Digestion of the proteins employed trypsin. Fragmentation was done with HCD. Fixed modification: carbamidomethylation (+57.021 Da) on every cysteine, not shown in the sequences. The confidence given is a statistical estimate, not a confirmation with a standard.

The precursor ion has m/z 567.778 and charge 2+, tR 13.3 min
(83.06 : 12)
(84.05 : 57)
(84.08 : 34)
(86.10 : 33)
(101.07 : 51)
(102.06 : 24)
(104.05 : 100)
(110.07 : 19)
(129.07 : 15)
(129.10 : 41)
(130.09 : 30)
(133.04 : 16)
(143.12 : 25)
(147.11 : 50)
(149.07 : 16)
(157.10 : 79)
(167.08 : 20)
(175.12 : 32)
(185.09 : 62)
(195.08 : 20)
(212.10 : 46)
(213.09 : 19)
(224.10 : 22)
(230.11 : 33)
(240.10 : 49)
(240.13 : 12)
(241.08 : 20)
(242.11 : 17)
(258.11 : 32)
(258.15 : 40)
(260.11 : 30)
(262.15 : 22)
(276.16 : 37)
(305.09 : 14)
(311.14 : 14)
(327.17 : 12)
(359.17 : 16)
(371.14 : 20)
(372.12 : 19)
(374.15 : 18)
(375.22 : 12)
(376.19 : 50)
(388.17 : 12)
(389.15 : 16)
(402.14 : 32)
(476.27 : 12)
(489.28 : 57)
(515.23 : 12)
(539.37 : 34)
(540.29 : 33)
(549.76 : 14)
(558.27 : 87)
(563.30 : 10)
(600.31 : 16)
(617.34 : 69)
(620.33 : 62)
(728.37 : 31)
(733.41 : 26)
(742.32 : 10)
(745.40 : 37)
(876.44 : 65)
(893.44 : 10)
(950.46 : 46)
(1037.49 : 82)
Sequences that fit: {"PSGCIGSTVEK": "99%"}
Mods: only the fixed ones; Monoisotopic mass: 1133.5387 Da; Explained intensity: 45%; Bond coverage: 10 of 10; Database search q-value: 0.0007
Assignments:
(83.06 : 12) ?
(84.05 : 57) imm E-H2O
(84.08 : 34) imm K-NH3
(86.10 : 33) imm L/I
(101.07 : 51) ?
(102.06 : 24) imm E
(104.05 : 100) ?
(110.07 : 19) ?
(129.07 : 15) ?
(129.10 : 41) y_1-H2O
(130.09 : 30) y_1-NH3
(133.04 : 16) imm C(cam)
(143.12 : 25) ?
(147.11 : 50) y_1
(149.07 : 16) ?
(157.10 : 79) a_2
(167.08 : 20) b_2-H2O
(175.12 : 32) ?
(185.09 : 62) b_2
(195.08 : 20) ?
(212.10 : 46) ?
(213.09 : 19) ?
(224.10 : 22) b_3-H2O
(230.11 : 33) ?
(240.10 : 49) ?
(240.13 : 12) ?
(241.08 : 20) ?
(242.11 : 17) b_3
(258.11 : 32) ?
(258.15 : 40) y_2-H2O
(260.11 : 30) ?
(262.15 : 22) ?
(276.16 : 37) y_2
(305.09 : 14) int SGC
(311.14 : 14) ?
(327.17 : 12) ?
(359.17 : 16) ?
(371.14 : 20) ?
(372.12 : 19) ?
(374.15 : 18) a_4
(375.22 : 12) y_3
(376.19 : 50) ?
(388.17 : 12) int GCIG
(389.15 : 16) ?
(402.14 : 32) b_4
(476.27 : 12) y_4
(489.28 : 57) ?
(515.23 : 12) b_5
(539.37 : 34) ?
(540.29 : 33) ?
(549.76 : 14) ?
(558.27 : 87) ?
(563.30 : 10) y_5
(600.31 : 16) ?
(617.34 : 69) ?
(620.33 : 62) y_6
(728.37 : 31) ?
(733.41 : 26) y_7
(742.32 : 10) b_8-H2O
(745.40 : 37) ?
(876.44 : 65) ?
(893.44 : 10) y_8
(950.46 : 46) y_9
(1037.49 : 82) y_10